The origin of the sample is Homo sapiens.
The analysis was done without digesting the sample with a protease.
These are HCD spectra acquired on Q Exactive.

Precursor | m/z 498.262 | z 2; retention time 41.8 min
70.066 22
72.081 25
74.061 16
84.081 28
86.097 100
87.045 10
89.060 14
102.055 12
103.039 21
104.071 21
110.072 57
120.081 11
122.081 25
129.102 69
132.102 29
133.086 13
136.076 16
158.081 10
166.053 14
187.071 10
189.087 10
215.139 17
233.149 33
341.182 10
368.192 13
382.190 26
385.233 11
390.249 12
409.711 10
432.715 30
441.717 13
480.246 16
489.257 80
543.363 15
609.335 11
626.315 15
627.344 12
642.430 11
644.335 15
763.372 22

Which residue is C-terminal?
Leucine or isoleucine, written L/I.

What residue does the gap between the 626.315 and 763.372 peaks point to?
Gap: 137.057 | Match: histidine (H) | Residue mass: 137.059

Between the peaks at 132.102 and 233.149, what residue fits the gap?
The two peaks differ by 101.047; this matches threonine (T), residue mass 101.048.

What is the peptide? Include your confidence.
- [-17.0265]-QEKSGLHTL [confident, 99%]

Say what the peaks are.
86.097  immonium L/I
489.257  parent-H2O++
110.072  immonium H
233.149  y2
432.715  b8++
132.102  y1
84.081  immonium K-NH3
382.190  b7++
763.372  b7
215.139  y2-H2O
74.061  immonium T
626.315  b6
102.055  immonium E
627.344  y6
609.335  y6-H2O
341.182  a3

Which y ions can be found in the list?
y1, y2 and y6.

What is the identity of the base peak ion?
The peak at m/z 86.097 is immonium L/I: the immonium ion of leucine or isoleucine.